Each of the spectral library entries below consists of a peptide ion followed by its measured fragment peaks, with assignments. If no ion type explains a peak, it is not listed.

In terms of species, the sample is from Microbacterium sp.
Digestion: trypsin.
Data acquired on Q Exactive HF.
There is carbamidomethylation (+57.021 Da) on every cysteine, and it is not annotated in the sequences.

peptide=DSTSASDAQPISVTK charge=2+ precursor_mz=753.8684
175.073 9 a2
203.066 23 b2
248.160 24 y2
274.102 8 int. ASD
286.101 43 b3-18
373.134 23 b4-18
434.261 52 y4
644.396 100 y6
843.496 35 y8
958.523 27 y9
1045.552 71 y10
1116.580 34 y11
1203.619 29 y12
Chance of being right: 99%